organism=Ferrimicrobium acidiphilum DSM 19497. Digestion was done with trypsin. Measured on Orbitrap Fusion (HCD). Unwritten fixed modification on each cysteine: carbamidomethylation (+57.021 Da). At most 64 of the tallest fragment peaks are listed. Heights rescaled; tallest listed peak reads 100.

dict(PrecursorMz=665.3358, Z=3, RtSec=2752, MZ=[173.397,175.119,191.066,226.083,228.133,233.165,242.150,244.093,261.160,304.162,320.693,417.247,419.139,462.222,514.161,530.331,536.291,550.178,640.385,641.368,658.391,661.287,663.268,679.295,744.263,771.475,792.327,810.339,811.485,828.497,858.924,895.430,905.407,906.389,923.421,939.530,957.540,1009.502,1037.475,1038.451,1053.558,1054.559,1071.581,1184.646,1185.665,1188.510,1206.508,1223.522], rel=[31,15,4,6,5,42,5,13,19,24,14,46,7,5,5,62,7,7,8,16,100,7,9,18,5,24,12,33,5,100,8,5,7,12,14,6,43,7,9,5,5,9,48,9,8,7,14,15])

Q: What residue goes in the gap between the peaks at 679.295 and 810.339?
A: Spacing 131.044 -> methionine (M), residue mass 131.040.

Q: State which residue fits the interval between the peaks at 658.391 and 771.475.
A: A residue mass of 113.084, that of leucine or isoleucine (L/I), matches the observed gap of 113.084.

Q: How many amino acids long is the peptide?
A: Residues: 17.

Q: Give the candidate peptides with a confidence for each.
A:
1. FLSDSEMLNEGLQLIER 99%

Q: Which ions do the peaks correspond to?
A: y1 = 175.119, int. NE-H2O = 226.083, int. LN = 228.133, a2 = 233.165, int. LQ = 242.150, int. NE = 244.093, b2 = 261.160, y2 = 304.162, y5-H2O++ = 320.693, y3 = 417.247, int. SDSE = 419.139, y4 = 530.331, y9++ = 536.291, y5-H2O = 640.385, y5-NH3 = 641.368, y5 = 658.391, b6-H2O = 661.287, b6 = 679.295, y6 = 771.475, b7-H2O = 792.327, b7 = 810.339, y7 = 828.497, a8 = 895.430, b8-H2O = 905.407, b8 = 923.421, y8-H2O = 939.530, y8 = 957.540, y9-NH3 = 1054.559, y9 = 1071.581, b11-NH3 = 1206.508, b11 = 1223.522

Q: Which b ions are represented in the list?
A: b2, b6, b7, b8 and b11.

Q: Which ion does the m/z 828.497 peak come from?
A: The annotation at m/z 828.497 is y7, which stands for the last 7 residues (GLQLIER), charge 1+.

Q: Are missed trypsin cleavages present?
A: None.

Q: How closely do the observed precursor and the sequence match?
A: The calculated value is m/z 665.3348, and the resulting error is +1.5 ppm.